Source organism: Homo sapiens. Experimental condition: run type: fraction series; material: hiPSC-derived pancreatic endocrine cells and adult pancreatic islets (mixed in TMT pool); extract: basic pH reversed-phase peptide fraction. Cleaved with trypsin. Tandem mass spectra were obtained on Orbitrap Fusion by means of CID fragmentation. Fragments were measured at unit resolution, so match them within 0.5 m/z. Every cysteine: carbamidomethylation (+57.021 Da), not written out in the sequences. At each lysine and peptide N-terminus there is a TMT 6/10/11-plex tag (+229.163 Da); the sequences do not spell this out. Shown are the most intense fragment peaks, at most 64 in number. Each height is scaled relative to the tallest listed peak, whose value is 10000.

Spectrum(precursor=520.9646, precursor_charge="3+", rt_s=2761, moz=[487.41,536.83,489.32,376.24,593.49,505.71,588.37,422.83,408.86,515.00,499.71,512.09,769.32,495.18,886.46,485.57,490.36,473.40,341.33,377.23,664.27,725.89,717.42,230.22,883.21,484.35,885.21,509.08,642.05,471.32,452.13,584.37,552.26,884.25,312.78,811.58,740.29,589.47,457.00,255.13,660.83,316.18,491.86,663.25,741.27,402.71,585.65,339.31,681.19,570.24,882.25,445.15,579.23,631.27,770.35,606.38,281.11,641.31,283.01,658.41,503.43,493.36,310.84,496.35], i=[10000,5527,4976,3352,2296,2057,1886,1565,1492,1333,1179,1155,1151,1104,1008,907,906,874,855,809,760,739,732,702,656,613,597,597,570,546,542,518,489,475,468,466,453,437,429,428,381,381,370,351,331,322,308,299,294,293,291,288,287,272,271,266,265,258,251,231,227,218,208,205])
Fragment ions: 376.24 is y1, 489.32 is y2, 588.37 is y3, 717.42 is y4, 495.18 is b2, 341.33 is b4²⁺, 422.83 is b5²⁺, 487.41 is b6²⁺, 536.83 is b7²⁺, 471.32 is y2-H2O, 663.25 is b4-H2O, 593.49 is b8²⁺ or y8-H2O²⁺, 515.00 is precursor-H2O³⁺, 377.23 is y1 13C, 490.36 is y2 13C, 496.35 is b2 13C, 589.47 is y3 13C
Hits: {"QHEGYEVLK": "99%"}
Modified residues: only the fixed ones
Monoisotopic mass: 1559.8713 Da
Precursor mass error: +0.4 ppm
Cleavages seen: 6 of 8
Protein: Complement C1q-like protein 3 (C1QL3, Q5VWW1)
Measured neutral mass: 1559.872 Da
Residues whose order the peaks leave open: Q1-H2, E3-G4